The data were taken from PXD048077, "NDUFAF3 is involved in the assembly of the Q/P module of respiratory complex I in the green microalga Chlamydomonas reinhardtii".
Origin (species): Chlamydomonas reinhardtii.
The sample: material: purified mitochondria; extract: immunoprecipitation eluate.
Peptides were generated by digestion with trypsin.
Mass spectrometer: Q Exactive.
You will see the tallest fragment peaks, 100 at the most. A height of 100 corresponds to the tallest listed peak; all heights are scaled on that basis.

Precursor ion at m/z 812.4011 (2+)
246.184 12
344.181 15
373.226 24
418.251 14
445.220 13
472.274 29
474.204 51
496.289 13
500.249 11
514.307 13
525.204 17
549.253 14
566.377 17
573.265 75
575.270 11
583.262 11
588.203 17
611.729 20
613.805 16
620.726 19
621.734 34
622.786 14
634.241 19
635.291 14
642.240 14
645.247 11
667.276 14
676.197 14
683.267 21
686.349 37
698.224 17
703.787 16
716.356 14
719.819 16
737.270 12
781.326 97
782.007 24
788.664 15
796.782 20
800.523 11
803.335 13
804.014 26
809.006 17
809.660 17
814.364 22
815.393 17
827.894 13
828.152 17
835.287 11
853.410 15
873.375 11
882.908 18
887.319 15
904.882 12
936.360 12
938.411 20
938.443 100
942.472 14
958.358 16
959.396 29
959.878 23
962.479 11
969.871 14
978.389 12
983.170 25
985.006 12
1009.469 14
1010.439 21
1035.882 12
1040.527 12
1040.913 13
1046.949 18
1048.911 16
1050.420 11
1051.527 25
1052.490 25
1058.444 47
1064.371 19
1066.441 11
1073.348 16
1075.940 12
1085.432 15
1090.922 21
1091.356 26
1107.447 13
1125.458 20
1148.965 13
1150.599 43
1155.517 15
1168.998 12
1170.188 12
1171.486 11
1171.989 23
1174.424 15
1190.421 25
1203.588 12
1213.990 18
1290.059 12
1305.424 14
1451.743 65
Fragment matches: y2 +VK 246.184; y8 938.443; y9 +L 1051.527; y10 +V 1150.599; y13 +PGF 1451.743; b5 474.204; b6 +V 573.265; b7 +L 686.349; b10-18 1009.469
Candidates, best first:
#1 GDPGFVLPDETYSVK	high, 90%
Modified residues: none; Elemental formula: C74H110N16O25; Intensity explained: 21%; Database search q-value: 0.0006; Measured neutral mass: 1622.788 Da